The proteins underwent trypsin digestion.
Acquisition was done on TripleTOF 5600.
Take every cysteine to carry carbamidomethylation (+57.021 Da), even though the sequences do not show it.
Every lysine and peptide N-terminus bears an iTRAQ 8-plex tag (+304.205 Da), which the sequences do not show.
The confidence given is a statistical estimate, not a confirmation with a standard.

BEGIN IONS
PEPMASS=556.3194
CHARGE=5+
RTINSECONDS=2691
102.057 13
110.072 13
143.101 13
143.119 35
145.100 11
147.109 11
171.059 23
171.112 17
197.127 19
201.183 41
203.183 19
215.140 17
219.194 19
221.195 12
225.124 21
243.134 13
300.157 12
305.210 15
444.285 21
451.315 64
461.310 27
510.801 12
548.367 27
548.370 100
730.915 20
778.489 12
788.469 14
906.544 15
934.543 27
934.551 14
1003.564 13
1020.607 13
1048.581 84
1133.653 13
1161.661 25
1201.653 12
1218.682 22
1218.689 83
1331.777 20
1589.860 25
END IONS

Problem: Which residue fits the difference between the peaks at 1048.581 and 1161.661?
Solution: Gap of 113.080 observed, consistent with residue mass 113.084 for leucine or isoleucine (L/I).

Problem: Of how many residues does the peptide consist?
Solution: 19 residues.

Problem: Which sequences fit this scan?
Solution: RPFTQNLGLEELGIELDPK
Confidence: 99%

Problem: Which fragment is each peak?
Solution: 451.315: y(1) | 548.370: y(2) | 461.310: b(1) | 934.543: b(5) | 1048.581: b(6) | 1161.661: b(7) | 1218.689: b(8) | 1331.777: b(9) | 730.915: b(10)++ | 1589.860: b(11) | 788.469: b(4)-H2O | 1201.653: b(8)-NH3 | 906.544: a(5) | 143.119: internal-LG-CO | 171.112: internal-LG | 215.140: internal-LE-CO | 225.124: internal-LE-H2O | 243.134: internal-LE | 300.157: internal-GLE | 305.210: intact tag

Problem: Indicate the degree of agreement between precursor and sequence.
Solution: Calc. m/z 556.3190, error +0.8 ppm.